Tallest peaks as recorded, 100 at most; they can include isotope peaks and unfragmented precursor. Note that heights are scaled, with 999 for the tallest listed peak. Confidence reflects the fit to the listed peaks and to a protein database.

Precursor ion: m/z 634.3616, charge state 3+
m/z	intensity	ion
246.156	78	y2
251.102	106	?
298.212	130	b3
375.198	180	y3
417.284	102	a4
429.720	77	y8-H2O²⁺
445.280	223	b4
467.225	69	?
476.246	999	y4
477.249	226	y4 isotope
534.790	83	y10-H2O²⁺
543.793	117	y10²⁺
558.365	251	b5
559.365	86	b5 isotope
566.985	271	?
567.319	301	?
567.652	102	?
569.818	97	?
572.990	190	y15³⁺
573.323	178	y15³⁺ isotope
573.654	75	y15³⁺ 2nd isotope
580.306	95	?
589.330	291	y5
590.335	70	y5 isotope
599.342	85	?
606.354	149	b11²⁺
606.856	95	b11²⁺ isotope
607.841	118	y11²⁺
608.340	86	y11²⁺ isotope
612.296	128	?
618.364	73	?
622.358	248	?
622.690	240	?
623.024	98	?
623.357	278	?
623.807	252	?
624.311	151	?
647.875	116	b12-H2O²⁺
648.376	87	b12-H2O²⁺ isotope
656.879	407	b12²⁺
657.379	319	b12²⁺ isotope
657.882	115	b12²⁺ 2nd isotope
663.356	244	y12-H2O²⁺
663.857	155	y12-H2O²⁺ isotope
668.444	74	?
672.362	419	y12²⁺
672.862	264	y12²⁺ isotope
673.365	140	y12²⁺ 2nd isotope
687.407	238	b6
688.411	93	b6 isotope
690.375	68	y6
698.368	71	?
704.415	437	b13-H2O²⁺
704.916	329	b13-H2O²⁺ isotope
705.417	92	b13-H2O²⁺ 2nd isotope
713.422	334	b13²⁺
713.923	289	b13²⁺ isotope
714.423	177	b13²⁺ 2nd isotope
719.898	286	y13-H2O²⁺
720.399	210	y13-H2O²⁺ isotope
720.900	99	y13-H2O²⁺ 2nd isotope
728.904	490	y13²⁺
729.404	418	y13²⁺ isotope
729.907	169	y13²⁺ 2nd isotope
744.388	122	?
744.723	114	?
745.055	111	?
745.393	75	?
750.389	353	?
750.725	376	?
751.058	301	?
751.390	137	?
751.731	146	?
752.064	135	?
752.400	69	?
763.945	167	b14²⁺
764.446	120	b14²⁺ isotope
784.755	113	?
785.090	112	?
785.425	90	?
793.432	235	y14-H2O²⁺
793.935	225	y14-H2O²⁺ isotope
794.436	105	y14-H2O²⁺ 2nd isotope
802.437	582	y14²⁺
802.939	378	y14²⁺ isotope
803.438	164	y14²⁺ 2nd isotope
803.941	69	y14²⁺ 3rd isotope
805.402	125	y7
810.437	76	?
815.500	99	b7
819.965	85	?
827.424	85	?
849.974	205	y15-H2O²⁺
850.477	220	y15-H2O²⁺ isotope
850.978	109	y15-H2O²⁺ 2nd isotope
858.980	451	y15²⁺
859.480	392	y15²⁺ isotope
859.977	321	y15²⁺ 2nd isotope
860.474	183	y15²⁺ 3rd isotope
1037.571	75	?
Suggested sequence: IALFLEKPIADTLTEAR
Reliability: 0.99
Not ruled out: none
Elemental formula: C87H145N21O26
Error: -2.1 ppm
Share of listed intensity explained: 72%
Cleavages seen: 12 of 16
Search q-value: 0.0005

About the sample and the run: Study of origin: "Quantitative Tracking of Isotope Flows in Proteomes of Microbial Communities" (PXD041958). Proteins were subjected to digestion with trypsin. Run on LTQ Orbitrap Velos, fragmented with CID.